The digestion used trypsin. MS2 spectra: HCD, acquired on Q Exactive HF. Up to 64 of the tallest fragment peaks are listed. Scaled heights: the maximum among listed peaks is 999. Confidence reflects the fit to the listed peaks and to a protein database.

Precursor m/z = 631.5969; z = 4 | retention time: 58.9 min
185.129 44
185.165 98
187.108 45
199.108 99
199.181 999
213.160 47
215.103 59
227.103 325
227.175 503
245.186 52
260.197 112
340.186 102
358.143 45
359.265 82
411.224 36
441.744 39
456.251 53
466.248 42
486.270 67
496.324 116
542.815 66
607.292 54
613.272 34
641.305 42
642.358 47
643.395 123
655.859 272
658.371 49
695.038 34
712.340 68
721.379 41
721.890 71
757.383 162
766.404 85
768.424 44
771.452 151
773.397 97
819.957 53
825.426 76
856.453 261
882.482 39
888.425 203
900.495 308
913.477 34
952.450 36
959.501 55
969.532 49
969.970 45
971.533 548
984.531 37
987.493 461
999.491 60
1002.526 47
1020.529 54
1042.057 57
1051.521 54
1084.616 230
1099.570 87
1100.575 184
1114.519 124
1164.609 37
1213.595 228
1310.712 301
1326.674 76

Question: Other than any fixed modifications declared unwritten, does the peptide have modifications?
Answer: Yes, it is modified: deamidation on N5.

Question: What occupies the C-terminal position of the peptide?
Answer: It is lysine (K).

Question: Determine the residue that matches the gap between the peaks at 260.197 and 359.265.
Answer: Gap of 99.068 observed, consistent with residue mass 99.068 for valine (V).

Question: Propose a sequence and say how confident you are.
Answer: LLVDN[+0.9840]GRLTVMPEIAEQFHVLK
Certainty: 0.90

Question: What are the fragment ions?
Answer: 185.129 (int. IA); 185.165 (int. LV-CO); 187.108 (int. VD-CO); 199.108 (int. PE-CO); 199.181 (a2); 213.160 (int. LV); 215.103 (int. VD); 227.103 (int. PE); 227.175 (b2); 260.197 (y2); 340.186 (int. PEI); 358.143 (int. MPE); 359.265 (y3); 411.224 (int. PEIA); 441.744 (y7-H2O(2+)); 486.270 (y8(2+)); 496.324 (y4); 542.815 (y9(2+)); 643.395 (y5); 655.859 (b12(2+)); 695.038 (y18(3+)); 721.379 (y12(2+)); 766.404 (y20(3+)); 771.452 (y6); 882.482 (y7-H2O); 900.495 (y7); 971.533 (y8); 1042.057 (y18(2+)); 1084.616 (y9); 1099.570 (y19(2+)); 1310.712 (b12)

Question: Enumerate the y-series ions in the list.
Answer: y2, y3, y4, y5, y6, y7, y8, y9, y12, y18, y19 and y20.

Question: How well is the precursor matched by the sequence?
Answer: We calculate m/z 631.5964, so the error is +0.7 ppm.

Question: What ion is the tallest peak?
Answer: The ion a2 gives the peak at m/z 199.181; it corresponds to the first 2 residues (LL), charge 1+, minus CO.